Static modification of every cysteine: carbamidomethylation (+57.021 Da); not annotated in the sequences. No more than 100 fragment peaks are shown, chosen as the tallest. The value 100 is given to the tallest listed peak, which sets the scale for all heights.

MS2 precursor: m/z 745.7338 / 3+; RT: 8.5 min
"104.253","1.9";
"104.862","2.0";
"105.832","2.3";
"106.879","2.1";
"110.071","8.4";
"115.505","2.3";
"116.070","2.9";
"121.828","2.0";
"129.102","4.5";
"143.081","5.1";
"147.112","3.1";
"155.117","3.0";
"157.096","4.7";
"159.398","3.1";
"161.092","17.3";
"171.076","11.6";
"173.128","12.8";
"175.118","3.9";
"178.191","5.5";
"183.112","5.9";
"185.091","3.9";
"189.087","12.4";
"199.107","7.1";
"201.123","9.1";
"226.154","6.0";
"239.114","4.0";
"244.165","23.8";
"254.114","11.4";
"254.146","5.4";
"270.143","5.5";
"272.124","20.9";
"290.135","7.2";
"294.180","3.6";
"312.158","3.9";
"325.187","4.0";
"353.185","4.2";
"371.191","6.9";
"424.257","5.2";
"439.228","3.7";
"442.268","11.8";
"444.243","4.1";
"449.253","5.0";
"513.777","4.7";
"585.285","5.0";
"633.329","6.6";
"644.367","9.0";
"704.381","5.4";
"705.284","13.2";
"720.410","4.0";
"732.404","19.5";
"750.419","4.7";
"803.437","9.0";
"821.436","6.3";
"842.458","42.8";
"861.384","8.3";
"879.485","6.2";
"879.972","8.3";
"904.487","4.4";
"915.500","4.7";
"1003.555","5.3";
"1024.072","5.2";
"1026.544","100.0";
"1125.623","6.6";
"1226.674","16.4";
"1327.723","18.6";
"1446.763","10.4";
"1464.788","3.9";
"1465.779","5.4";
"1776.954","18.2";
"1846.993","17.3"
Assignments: 110.07 (immonium H) | 129.10 (y1-H2O+) | 147.11 (y1+) | 157.10 (int(PS-CO)) | 161.09 (a2+) | 171.08 (b2-H2O+) | 173.13 (int(TV-CO)) | 183.11 (int(TV-H2O)) | 185.09 (int(PS)) | 189.09 (b2+) | 199.11 (int(PT)) | 201.12 (int(TV)) | 226.15 (y2-H2O+) | 239.11 (int(HT)) | 244.17 (y2+) | 270.14 (int(APT)) | 272.12 (b3-H2O+) | 290.14 (b3+) | 371.19 (b4-H2O+) | 424.26 (y4-H2O+) | 439.23 (int(HTTV)) | 442.27 (y4+) | 449.25 (int(PTIH)) | 513.78 (y10++) | 644.37 (y6+) | 842.46 (y8+) | 879.49 (y17-H2O++) | 879.97 (y17-NH3++) | 915.50 (y18-NH3++) | 1024.07 (y20++) | 1026.54 (y10+) | 1125.62 (y11+) | 1226.67 (y12+) | 1327.72 (y13+) | 1446.76 (y14-H2O+) | 1464.79 (y14+) | 1846.99 (y18+)
Plausible peptides: {"TSTVAPTIHTTVPSPTTTPTPK": "very high"}
Modified residues: none; Calculated mass: 2234.1794 Da

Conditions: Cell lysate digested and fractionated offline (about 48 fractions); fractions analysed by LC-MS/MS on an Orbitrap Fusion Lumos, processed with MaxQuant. The digesting enzyme was trypsin. For these measurements the instrument was Orbitrap Fusion Lumos.